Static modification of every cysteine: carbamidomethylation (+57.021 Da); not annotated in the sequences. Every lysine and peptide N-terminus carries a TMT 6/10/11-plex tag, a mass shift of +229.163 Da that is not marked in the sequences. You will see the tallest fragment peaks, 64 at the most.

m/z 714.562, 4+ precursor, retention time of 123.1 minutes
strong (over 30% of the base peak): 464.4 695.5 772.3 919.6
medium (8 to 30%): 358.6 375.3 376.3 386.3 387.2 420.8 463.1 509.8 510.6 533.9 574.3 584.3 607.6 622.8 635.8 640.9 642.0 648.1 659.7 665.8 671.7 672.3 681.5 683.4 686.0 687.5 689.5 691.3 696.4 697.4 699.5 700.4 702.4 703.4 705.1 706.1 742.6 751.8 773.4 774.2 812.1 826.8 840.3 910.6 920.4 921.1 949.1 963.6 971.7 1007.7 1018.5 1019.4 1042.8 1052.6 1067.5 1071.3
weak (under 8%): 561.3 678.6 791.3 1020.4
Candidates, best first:
#1 FSFCCSPEPEAEAEAAAGPGPCER: strong
Chemical formula: C117[13C]4H180N31[15N]O42S3
Monoisotopic mass: 2854.2200 Da
Explained intensity: 30%
Backbone bonds with an ion: 5 of 23
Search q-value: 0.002
Source protein: Sequestosome-1 (SQSTM1, Q13501)
Position in protein: 23-46
Measured neutral mass: 2854.219 Da
Fragment ions:
919.6 y18^2+
772.3 y7
464.4 y3 or b2
1018.5 b6
773.4 y7 iso1
971.7 b15^2+
1071.3 b18^2+
1019.4 b6 iso1
1042.8 b17^2+ or y20^2+
561.3 y4

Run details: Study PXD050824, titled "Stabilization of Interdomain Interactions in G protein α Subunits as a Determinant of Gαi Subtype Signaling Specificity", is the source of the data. The biological source of the sample is Homo sapiens. Cleavage enzyme: trypsin. Spectra were recorded on Orbitrap Fusion using CID fragmentation. The fragment scans are low resolution (about ±0.5 m/z).